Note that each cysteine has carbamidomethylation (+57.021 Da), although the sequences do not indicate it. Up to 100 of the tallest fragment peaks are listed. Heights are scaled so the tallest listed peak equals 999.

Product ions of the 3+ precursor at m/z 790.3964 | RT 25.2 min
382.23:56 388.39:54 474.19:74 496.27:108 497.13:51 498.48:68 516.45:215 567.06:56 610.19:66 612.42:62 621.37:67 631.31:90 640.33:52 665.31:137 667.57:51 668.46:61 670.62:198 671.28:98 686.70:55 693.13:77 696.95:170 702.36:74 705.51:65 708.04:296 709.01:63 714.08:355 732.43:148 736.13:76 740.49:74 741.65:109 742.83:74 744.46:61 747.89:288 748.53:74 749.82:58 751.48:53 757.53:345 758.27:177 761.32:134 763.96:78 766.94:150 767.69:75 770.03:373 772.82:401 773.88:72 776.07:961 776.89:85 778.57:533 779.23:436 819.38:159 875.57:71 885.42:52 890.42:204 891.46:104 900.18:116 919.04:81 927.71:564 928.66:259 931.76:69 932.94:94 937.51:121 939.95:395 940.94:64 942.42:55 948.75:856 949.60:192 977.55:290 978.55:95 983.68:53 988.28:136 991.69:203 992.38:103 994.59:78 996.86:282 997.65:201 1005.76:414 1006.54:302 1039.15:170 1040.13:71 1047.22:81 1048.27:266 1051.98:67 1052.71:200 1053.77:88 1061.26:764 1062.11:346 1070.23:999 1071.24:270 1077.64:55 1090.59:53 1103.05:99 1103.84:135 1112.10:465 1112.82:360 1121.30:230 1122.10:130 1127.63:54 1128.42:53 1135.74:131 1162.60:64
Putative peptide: VMENPNVTKDELSASTDKLQK with a sodium ion in place of a proton (+21.982 Da); the site is not settled
Match confidence: high, 90%
Protein: Heat shock 70 kDa protein, mitochondrial, putative (Tb06.4F7.750, Q585X3)
Protein positions: 594-614
Species: Trypanosoma brucei
Identified fragments: y3 at 388.39; b4 at 474.19; y4 at 516.45; y5 at 631.31; b11^2 at 640.33; b12^2 at 696.95; y19^3 at 714.08; y6 at 732.43; b13^2 at 740.49; y20^3 at 757.53; b14^2 at 776.07; y7 or b15^2 at 819.38; b8 at 885.42; y8 at 890.42; y8 M+1 at 891.46; y16^2 at 900.18; b17^2 at 927.71; y17^2 at 948.75; y9 at 977.55; y9 M+1 at 978.55; b18^2 at 991.69; y18^2 at 1005.76; b19-18^2 at 1039.15; b19^2 at 1048.27; y19^2 at 1070.23; y10 at 1090.59; b20-18^2 at 1103.05; b20^2 at 1112.10; y20^2 at 1135.74

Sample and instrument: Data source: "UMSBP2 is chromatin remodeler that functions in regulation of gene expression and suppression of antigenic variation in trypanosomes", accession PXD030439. Species: Trypanosoma brucei. Conditions of this sample: material: cell lysate; treatment: affinity pull-down with TbUMSBP2 bait; extract: high-salt eluate, SDS-PAGE gel band, tryptic digest. The protease used was trypsin. Mass spectrometer: LTQ Orbitrap. Fragmentation method: CID. MS2 resolution: low (0.5 m/z tolerance).